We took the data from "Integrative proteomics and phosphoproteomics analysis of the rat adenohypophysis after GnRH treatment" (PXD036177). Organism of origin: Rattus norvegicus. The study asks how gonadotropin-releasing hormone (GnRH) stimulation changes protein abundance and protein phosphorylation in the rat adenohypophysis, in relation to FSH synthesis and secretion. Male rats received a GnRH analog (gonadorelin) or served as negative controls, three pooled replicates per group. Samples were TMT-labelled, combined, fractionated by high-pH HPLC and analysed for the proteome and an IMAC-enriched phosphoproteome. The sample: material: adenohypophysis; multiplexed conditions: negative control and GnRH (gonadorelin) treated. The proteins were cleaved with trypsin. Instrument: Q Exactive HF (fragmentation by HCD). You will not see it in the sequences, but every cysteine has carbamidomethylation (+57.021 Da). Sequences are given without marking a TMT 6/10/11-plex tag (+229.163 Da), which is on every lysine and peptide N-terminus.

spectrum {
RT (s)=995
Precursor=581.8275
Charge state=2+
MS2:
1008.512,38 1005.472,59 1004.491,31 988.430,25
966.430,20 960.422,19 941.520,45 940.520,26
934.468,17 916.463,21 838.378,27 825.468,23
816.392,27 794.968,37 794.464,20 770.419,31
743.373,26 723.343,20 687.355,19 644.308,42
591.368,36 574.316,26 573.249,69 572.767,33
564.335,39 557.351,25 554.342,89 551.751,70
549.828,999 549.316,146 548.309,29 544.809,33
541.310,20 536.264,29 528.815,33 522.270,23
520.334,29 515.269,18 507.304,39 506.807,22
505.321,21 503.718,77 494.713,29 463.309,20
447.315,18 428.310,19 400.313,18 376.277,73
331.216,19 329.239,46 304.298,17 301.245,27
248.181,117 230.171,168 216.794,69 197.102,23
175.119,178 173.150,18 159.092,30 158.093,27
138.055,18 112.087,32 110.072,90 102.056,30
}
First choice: VVEM(ox)QGVR
ID confidence: 90%
Not ruled out: nothing close
Share of listed intensity explained: 46% | Bonds covered: 4 of 7 | Neutral mass: 1161.640 Da | Stretches of unproven order: M4-V7
Ion assignments: prec-CH4SO++ (549.828), y_1+ (175.119), cleaved tag (230.171), b_1+ (329.239), Imm-R-NH3 (112.087), y_7-CH4SO+ (770.419), Imm-E (102.056), a_1+ (301.245), y_7-H2O+ (816.392), y_1-NH3+ (158.093), b_3+ (557.351), b_6-CH4SO+ (825.468), b_2+ (428.310), a_2+ (400.313)